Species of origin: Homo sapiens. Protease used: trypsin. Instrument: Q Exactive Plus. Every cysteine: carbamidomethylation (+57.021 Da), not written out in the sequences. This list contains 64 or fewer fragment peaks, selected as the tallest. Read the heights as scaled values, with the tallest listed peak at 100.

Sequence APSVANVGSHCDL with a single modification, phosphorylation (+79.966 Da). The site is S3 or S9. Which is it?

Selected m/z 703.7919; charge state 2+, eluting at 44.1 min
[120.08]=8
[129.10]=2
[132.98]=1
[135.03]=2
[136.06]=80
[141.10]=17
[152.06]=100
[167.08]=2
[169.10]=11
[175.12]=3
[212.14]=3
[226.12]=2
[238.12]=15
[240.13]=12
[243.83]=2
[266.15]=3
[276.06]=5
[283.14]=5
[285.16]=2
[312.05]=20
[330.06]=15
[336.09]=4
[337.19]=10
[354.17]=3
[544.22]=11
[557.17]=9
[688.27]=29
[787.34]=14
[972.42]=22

Take y6 at 688.27, y7 at 787.34 and y9 at 972.42: this evidence fits S3 and not S9. Site = S3; peptide = APS[+79.9663]VANVGSHCDL.

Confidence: confident
What each peak is: a2 (141.10), b2 (169.10), b3-98 (238.12), b3 (336.09), b4-98 (337.19), y4 (544.22), y6 (688.27), y7 (787.34), y9 (972.42)